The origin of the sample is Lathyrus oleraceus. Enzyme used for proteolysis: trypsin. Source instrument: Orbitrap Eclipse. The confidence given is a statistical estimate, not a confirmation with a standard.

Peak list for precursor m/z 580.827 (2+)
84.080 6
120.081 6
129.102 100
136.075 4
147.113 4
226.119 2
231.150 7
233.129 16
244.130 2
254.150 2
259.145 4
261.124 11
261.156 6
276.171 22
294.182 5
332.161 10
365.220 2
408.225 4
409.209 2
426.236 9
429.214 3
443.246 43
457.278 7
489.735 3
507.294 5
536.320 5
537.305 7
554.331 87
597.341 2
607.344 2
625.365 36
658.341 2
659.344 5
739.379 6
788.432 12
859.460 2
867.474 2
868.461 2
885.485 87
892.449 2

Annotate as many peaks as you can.
129.102 -> y1-H2O; 885.485 -> y8; 554.331 -> y5; 443.246 -> y8^2; 625.365 -> y6; 276.171 -> b2; 233.129 -> internal PY-CO; 788.432 -> y7; 261.124 -> internal PY; 332.161 -> internal PYA; 537.305 -> y5-NH3; 457.278 -> y4; 120.081 -> imm. F; 84.080 -> imm. K-NH3; 261.156 -> y2; 507.294 -> y9^2; 294.182 -> internal PPV; 136.075 -> imm. Y; 259.145 -> b2-NH3; 147.113 -> y1; 408.225 -> internal PPVN; 429.214 -> internal PYAP; 868.461 -> y8-NH3; 244.130 -> y2-NH3; 365.220 -> internal APPV

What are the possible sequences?
1) FKPYAPPVNK, firm

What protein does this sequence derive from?
Rubredoxin-like domain-containing protein (KIW84_051811, A0A9D4WN23, Pisum sativum), residues 159 to 168.

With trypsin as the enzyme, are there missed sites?
No, none.

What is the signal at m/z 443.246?
m/z 443.246 corresponds to y8^2, i.e. the last 8 residues (PYAPPVNK), charge 2+.

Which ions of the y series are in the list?
y1, y2, y4, y5, y6, y7, y8 and y9.